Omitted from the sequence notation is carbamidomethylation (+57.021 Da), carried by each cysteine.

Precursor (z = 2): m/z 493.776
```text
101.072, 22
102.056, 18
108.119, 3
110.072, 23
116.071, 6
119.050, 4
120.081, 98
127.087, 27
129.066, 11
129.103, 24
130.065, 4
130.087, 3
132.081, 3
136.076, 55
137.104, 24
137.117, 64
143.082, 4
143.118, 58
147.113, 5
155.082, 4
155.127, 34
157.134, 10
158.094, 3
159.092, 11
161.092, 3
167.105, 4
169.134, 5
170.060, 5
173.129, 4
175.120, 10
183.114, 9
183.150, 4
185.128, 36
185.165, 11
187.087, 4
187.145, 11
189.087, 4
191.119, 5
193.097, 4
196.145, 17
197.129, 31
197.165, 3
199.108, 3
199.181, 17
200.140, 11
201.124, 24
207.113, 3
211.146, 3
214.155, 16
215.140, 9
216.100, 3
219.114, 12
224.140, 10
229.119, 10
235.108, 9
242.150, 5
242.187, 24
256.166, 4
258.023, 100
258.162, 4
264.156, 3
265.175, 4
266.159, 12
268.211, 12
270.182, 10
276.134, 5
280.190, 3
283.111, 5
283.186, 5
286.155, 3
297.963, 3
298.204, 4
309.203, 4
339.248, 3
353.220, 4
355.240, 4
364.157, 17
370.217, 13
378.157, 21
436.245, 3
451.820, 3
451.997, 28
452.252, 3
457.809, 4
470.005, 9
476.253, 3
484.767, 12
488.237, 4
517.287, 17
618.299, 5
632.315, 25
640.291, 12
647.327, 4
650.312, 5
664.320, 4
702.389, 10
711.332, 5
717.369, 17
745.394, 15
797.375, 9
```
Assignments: 155.127 -> y1, 283.186 -> y2, 370.217 -> y3, 517.287 -> y4, 632.315 -> y5, 745.394 -> y6, 242.150 -> b2, 355.240 -> b3, 137.117 -> y1-H2O, 265.175 -> y2-H2O, 266.159 -> y2-NH3, 224.140 -> b2-H2O, 452.252 -> b4-H2O, 101.072 -> a1, 214.155 -> a2, 484.767 -> precursor-H2O 2+, 120.081 -> immonium F
Possible peptides:
#1 QLLDFSQK[Label:13C(6)15N(2)] [0.90]
Explained intensity: 28%
Bond coverage: 6 of 7
Protein match: Exportin-1 (XPO1, O14980)
Residues: 15-22
Order not fixed by the main ion series: Q1-L2

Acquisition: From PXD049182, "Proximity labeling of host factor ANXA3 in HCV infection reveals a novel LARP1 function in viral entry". Digest: trypsin. Acquisition details: instrument Q Exactive, fragmentation HCD.